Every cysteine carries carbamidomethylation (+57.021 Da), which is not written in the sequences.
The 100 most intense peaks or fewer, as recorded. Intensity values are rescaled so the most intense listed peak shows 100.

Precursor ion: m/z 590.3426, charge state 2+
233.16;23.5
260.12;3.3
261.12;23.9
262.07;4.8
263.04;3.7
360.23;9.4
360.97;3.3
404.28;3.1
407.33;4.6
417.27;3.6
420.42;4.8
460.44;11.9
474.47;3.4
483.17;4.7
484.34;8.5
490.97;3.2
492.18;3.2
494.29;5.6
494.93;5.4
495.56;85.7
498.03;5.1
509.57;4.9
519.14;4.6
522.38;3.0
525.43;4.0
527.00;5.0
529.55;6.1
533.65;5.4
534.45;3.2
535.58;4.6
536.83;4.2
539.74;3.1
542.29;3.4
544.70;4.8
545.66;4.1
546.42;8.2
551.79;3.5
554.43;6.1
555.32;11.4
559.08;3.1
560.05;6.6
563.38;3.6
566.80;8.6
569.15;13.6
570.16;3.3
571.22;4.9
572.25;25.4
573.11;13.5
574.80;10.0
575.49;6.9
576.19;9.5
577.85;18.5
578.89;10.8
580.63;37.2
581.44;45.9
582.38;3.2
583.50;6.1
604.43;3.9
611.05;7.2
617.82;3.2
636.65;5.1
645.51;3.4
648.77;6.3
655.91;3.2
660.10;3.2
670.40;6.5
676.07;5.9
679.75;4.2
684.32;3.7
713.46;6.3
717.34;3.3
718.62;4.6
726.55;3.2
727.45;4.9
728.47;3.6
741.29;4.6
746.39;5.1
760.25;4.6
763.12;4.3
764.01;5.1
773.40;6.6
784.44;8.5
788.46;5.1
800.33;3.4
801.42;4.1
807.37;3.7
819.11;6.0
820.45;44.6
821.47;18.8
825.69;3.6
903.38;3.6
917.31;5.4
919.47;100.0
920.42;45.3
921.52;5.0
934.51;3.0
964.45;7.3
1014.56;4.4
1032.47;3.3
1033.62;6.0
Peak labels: [(260.12, "y2 +LK"), (407.33, "y3 +F"), (820.45, "y8"), (919.47, "y9 +V"), (460.44, "y9^2"), (261.12, "b2 +LF"), (360.23, "b3 +V"), (417.27, "b4 +G"), (773.40, "b8"), (1033.62, "b10 +FL"), (746.39, "y7-NH3"), (571.22, "b6-H2O"), (233.16, "a2"), (581.44, "parent-H2O^2"), (821.47, "y8 iso1")]
Ranked matches: {"LFVGDGALFLK": "99%"}
Modifications: none; Molecular formula: C58H90N12O14; Calculated mass: 1178.6699 Da; Precursor mass error: +0.6 ppm; Explained intensity: 33%; Cleavages seen: 6 of 10; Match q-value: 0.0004; From protein: spermidine synthase (KP509_23G040100, A0A8T2RZM6); Position in protein: 151-161; Protein's organism: Ceratopteris richardii; Order taken from the database: L1-F2, D5-L8

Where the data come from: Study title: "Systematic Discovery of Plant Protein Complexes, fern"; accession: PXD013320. The sample was obtained from Ceratopteris richardii. Proteins were digested with trypsin. Run on Orbitrap Fusion. Fragment tolerance: 0.5 m/z.